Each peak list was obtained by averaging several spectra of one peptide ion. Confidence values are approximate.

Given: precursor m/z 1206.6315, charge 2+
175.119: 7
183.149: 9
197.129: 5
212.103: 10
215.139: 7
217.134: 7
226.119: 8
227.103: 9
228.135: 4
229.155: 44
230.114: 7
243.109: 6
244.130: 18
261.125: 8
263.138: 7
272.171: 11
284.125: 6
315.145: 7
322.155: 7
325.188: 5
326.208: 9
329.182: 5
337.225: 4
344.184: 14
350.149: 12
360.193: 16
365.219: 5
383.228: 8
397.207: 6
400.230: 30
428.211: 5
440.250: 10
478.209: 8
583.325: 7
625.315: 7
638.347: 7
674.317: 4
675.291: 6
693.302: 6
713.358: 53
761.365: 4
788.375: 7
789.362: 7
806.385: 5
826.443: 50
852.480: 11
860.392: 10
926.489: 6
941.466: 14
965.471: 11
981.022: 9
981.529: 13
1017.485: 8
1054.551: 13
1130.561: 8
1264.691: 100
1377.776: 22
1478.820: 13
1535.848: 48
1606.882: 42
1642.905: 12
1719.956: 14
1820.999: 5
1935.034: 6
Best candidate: YWQNTLAGTLPILDIPTDQPR 99%
Mods: none
Monoisotopic mass: 2411.2485 Da
Residues the ladder does not order: Y1-W2, P11-I12, P16-D18
Fragment matches: y1 at 175.12, TL-H2O internal at 197.13, AGT-H2O internal at 212.10, TL internal at 215.14, QP internal at 226.12, AGT internal at 230.11, QN internal at 243.11, y2 at 272.17, WQ internal at 315.15, a2 at 322.16, NTL internal at 329.18, b2 at 350.15, y3 at 400.23, b3 at 478.21, b5-H2O at 675.29, b5 at 693.30, y6 at 713.36, b6-H2O at 788.38, b6-NH3 at 789.36, b6 at 806.39, y7 at 826.44, b7-NH3 at 860.39, y8 at 941.47, b9-H2O at 1017.49, y9 at 1054.55, b10-H2O at 1130.56, y11 at 1264.69, y12 at 1377.78, y13 at 1478.82, y14 at 1535.85, y15 at 1606.88, y16 at 1719.96, y17 at 1821.00

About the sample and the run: Sample from Escherichia coli. Peptide fragmentation: HCD.